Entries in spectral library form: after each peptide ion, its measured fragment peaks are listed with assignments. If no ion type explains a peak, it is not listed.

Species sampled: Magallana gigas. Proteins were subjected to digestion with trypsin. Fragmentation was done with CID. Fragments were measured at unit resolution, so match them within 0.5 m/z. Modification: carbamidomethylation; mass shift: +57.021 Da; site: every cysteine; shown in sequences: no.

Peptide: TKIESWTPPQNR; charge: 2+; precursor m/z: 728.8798
    514.3[7%] [y4]
    611.4[100%] [y5]
    612.4[22%] [y5 iso1]
    712.4[37%] [y6]
    713.4[14%] [y6 iso1]
    720.1[52%] [precursor-H2O++]
    745.5[11%] [b6]
    828.5[16%] [b7-H2O]
    846.5[41%] [b7]
    847.5[15%] [b7 iso1]
    898.5[13%] [y7]
    899.5[7%] [y7 iso1]
    985.5[23%] [y8]
    986.5[11%] [y8 iso1]
    1114.5[16%] [y9]
    1115.6[8%] [y9 iso1]
    1227.6[14%] [y10]
    1228.6[9%] [y10 iso1]
Conf.: confident

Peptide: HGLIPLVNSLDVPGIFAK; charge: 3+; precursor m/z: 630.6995
    421.3[21%] [b4]
    457.4[31%] [b9-H2O++]
    466.4[30%] [b9++]
    513.9[70%] [b10-H2O++]
    522.9[21%] [b10++]
    580.6[48%] [b11++]
    730.5[33%] [b7]
    731.5[31%] [y7]
    763.6[42%] [b15++]
    837.1[31%] [b16++]
    844.6[13%] [b8]
    846.5[100%] [y8]
    847.5[24%] [y8 iso1]
    872.8[15%] [b17++]
    913.6[12%] [b9-H2O]
    959.6[10%] [y9]
Conf.: confident

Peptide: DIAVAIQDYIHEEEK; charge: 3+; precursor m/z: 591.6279
    201.1[7%] [a2]
    229.1[4%] [b2]
    300.2[5%] [b3]
    399.3[3%] [b4]
    534.4[2%] [y4]
    652.4[10%] [y10++]
    688.0[27%] [y11++]
    737.6[20%] [y12++]
    773.0[100%] [y13++]
Conf.: confident

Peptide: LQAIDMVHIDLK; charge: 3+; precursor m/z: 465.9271
    225.1[3%] [b2-NH3]
    260.3[14%] [y2]
    486.0[3%] [y8++]
    542.5[8%] [y9++]
    569.0[29%] [b10++ or y10-H2O++]
    578.0[100%] [y10++]
    642.0[8%] [y11++]
Conf.: confident

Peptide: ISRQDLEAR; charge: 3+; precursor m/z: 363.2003
    175.2[2%] [y1]
    244.7[3%] [y4++]
    246.2[9%] [y2]
    300.8[10%] [b5++]
    375.3[22%] [y3]
    376.3[4%] [y3 iso1]
    421.9[4%] [b7++]
    444.5[16%] [y7++]
    479.0[8%] [y8-H2O++]
    485.3[2%] [b4]
    487.9[100%] [y8++]
    600.3[8%] [b5]
    601.3[2%] [b5 iso1]
Conf.: confident